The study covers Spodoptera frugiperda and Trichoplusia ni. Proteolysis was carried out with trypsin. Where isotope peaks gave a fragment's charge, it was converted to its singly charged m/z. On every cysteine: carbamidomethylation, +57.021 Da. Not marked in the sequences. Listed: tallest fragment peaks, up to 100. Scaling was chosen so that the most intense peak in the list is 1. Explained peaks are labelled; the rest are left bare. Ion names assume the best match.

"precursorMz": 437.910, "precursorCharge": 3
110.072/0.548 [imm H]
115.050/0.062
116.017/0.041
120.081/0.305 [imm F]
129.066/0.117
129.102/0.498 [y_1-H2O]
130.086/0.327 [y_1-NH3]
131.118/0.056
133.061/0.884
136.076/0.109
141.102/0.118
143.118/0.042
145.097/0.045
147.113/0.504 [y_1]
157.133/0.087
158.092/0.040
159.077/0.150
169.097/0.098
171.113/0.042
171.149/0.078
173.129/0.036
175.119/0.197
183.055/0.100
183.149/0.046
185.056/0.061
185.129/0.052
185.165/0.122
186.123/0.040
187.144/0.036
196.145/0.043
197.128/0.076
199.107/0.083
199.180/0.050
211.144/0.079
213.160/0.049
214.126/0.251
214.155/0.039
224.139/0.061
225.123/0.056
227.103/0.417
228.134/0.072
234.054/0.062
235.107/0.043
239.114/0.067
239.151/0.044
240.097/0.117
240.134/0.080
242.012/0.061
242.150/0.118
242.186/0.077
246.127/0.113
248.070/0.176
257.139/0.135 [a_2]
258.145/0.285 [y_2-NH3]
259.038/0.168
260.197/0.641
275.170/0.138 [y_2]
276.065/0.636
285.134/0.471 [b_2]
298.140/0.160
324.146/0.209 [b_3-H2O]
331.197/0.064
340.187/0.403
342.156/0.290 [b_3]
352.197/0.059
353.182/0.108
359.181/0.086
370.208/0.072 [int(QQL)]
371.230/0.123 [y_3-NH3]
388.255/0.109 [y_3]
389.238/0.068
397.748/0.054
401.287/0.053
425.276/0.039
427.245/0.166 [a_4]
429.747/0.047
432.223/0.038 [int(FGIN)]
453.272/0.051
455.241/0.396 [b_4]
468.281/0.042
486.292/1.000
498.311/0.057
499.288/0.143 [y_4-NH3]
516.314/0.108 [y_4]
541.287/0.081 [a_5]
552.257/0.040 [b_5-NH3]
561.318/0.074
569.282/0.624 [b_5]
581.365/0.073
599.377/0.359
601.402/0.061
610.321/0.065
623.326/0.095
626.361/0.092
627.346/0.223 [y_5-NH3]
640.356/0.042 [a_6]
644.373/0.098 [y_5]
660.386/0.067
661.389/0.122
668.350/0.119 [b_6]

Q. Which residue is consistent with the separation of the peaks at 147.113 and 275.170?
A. The separation is 128.057, consistent with glutamine (Q) at residue mass 128.059.

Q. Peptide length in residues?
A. 11 residues.

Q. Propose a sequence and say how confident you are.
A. HFGINVQQLQK, 0.99

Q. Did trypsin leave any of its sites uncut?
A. The peptide contains none.

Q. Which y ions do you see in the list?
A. y1, y2, y3, y4 and y5.